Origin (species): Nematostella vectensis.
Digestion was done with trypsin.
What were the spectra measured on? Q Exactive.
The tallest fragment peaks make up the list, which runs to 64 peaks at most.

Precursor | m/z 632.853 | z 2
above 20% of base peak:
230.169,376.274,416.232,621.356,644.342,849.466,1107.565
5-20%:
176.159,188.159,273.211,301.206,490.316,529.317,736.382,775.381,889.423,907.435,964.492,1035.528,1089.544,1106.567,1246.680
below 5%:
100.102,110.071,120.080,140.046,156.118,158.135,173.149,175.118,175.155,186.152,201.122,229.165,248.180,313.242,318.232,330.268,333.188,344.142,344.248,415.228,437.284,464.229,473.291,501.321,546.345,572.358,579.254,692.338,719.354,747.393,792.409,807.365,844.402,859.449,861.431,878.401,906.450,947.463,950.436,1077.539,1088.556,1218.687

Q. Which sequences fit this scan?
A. [+229.1629]-ADIDMNK[+229.1629] [99%]

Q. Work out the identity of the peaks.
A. 376.27: y1, 490.32: y2, 621.36: y3, 736.38: y4, 849.47: y5, 964.49: y6, 301.21: b1, 416.23: b2, 529.32: b3, 644.34: b4, 775.38: b5, 889.42: b6, 473.29: y2-NH3, 719.35: y4-NH3, 947.46: y6-NH3, 273.21: a1, 501.32: a3, 861.43: a6, 344.14: int. DID, 230.17: tag ion